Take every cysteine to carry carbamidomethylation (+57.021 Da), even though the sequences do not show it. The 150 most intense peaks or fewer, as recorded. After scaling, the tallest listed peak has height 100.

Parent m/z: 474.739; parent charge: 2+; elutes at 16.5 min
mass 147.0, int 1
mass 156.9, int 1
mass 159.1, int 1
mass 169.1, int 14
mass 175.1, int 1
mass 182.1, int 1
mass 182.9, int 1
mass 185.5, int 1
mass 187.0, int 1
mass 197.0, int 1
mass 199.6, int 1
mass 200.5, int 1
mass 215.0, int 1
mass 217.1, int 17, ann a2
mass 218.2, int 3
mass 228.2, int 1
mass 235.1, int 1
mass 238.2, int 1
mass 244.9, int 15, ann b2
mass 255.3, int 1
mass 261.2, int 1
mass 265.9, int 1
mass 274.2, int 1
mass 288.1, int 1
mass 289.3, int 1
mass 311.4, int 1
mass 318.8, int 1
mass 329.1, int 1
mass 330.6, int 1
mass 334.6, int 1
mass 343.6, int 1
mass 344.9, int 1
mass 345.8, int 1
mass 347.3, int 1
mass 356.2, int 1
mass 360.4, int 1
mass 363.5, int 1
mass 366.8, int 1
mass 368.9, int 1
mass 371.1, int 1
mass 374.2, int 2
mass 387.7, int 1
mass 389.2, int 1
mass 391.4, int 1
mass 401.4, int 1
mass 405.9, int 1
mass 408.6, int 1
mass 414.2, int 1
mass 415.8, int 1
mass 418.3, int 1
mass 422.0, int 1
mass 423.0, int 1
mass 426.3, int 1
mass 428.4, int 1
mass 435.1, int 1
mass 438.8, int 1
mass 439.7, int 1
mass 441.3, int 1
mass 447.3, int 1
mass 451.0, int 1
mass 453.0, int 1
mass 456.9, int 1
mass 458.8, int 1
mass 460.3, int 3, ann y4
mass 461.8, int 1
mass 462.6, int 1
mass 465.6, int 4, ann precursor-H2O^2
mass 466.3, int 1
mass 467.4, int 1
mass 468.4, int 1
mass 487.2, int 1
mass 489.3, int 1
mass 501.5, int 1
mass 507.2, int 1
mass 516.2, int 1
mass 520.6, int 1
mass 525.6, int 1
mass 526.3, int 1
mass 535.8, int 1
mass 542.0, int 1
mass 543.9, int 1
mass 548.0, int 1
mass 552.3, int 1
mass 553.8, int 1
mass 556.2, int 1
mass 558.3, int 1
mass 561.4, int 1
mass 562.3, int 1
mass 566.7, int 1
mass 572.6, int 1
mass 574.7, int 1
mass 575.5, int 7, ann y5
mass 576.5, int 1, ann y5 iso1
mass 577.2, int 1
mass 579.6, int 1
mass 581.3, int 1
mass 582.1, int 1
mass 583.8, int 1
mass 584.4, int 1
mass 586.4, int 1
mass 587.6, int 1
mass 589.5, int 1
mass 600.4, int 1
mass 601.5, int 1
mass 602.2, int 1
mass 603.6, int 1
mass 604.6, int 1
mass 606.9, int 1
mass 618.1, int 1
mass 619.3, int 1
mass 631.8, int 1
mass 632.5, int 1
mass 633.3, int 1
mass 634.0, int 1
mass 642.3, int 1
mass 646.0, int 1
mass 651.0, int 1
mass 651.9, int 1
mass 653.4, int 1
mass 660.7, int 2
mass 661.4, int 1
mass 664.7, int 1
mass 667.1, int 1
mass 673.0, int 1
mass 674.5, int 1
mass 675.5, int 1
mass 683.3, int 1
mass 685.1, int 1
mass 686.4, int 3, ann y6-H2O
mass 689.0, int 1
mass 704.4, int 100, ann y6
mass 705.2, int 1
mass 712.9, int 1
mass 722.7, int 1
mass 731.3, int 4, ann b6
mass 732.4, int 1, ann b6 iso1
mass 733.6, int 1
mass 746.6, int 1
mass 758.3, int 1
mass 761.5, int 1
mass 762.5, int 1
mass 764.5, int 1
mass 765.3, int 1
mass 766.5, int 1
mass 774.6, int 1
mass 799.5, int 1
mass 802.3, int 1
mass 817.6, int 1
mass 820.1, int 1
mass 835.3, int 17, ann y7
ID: IMEDIEAK, 0.99
Monoisotopic mass: 947.4634 Da | Explained intensity: 73% | Cleavages seen: 5 of 7 | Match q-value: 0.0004 | Species: Acetobacterium wieringae | Measured neutral mass: 947.463 Da | Order taken from the database: I5-E6, A7-K8

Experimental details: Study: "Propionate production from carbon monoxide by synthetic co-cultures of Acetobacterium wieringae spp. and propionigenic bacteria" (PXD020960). Species listed for the study: Acetobacterium wieringae and Anaerotignum neopropionicum DSM 3847. Sample conditions: strain: Acetobacterium wieringae strain JM + Anaerotignum neopropionicum DSM 3847; material: cell pellet; treatment: carbon monoxide with 20 mM acetate; medium: basal medium with 1 mM formate, 0.1 g/L yeast extract, 20 mM acetate, CO/N2/CO2 (50:30:20) headspace; time: day 4; extract: SDS lysate, in-gel trypsin digest; fraction: gel slice 2. Digest: trypsin. Peptides were fragmented with CID and the spectra were recorded on LTQ Orbitrap. Low-resolution MS/MS; allow 0.5 m/z on fragment masses.